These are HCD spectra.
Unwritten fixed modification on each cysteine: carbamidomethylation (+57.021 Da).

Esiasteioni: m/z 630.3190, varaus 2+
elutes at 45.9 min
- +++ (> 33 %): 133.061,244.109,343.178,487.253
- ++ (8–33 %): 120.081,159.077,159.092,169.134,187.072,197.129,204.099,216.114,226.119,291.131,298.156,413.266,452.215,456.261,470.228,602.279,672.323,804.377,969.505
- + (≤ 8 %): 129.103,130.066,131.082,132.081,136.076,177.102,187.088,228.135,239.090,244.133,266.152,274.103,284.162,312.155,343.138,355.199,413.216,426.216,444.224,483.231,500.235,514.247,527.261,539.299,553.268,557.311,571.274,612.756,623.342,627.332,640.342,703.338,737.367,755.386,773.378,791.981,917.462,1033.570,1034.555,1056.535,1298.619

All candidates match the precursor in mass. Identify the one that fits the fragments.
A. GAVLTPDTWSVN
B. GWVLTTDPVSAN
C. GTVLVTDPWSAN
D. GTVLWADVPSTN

B, peptide GWVLTTDPVSAN. Number of matched b and y ions: 3 for A, 14 for B, 6 for C and 4 for D.

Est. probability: 0.99
Identified fragments:
133.061: y1
244.109: b2
343.178: b3
487.253: y5
291.131: y3
204.099: y2
602.279: y6
804.377: y8
216.114: a2
456.261: b4
470.228: y5-NH3
969.505: b9
159.077: internal-SA
187.072: y2-NH3
159.092: immonium W
169.134: internal-PV-CO
197.129: internal-PV
312.155: internal-DPV
640.342: b6-H2O
131.082: internal-SA-CO
557.311: b5
917.462: y9
266.152: internal-PVS-H2O
773.378: b7
284.162: internal-PVS
1056.535: b10
355.199: internal-PVSA
274.103: y3-NH3
539.299: b5-H2O